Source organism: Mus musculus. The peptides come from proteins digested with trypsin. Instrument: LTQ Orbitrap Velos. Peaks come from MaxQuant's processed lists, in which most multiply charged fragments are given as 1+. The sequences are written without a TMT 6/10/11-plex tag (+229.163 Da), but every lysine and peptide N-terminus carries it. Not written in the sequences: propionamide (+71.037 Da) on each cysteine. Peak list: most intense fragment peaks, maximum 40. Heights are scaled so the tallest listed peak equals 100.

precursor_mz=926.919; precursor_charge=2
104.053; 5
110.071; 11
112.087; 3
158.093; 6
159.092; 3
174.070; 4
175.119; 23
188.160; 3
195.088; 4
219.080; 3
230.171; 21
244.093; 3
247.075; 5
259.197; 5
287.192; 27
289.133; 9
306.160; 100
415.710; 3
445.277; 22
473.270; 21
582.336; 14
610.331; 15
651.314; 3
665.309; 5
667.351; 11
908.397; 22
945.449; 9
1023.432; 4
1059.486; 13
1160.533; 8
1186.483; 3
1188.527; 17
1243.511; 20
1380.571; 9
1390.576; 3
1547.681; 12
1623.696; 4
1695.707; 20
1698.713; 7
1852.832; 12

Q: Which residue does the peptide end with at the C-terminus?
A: R, that is, arginine.

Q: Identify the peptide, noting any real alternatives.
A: GWHGYDNELMDMR, 99%

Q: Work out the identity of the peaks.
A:
* 306.16 = y2
* 287.19 = b1
* 175.12 = y1
* 908.40 = y7
* 445.28 = a2
* 473.27 = b2
* 230.17 = tag ion
* 1243.51 = y10
* 1188.53 = b8
* 610.33 = b3
* 582.34 = a3
* 1059.49 = b7
* 1547.68 = b11
* 1852.83 = p
* 110.07 = immonium H
* 667.35 = b4
* 1380.57 = y11
* 289.13 = y2-NH3
* 945.45 = b6
* 1160.53 = a8
* 158.09 = y1-NH3
* 665.31 = y5
* 247.08 = int MD
* 259.20 = a1
* 104.05 = immonium M
* 195.09 = int HG
* 1023.43 = y8
* 244.09 = int NE
* 112.09 = immonium R-NH3
* 1186.48 = y9
* 651.31 = b9++
* 159.09 = immonium W
* 219.08 = int MD-CO